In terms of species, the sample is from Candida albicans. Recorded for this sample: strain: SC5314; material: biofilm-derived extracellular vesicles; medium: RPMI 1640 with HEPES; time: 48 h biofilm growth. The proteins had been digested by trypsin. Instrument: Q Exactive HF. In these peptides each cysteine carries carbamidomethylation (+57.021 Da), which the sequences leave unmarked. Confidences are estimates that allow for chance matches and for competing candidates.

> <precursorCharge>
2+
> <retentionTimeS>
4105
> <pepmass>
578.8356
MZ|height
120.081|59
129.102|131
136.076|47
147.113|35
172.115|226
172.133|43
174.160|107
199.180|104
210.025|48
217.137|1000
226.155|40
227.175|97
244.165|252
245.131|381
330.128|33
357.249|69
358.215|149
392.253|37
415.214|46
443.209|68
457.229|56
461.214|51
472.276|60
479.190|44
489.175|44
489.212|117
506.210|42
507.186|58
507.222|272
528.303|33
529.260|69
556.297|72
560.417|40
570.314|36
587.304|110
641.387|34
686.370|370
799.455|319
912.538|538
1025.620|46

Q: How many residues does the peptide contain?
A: A total of 10 residues.

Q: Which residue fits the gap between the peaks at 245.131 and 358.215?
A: The gap is 113.084, which matches leucine or isoleucine (L/I), residue mass 113.084.

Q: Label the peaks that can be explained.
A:
129.102 → y1-18
147.113 → y1
199.180 → internal IL-28
217.137 → a2
226.155 → y2-18
227.175 → internal IL
244.165 → y2
245.131 → b2
330.128 → internal VDD
357.249 → y3
358.215 → b3
443.209 → internal LVDD
472.276 → y4
587.304 → y5
686.370 → y6
799.455 → y7
912.538 → y8
1025.620 → y9

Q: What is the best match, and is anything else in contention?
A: MILLVDDLPK
Match probability: 99%
Alternative assignments: none close

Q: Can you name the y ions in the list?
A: y1, y2, y3, y4, y5, y6, y7, y8 and y9.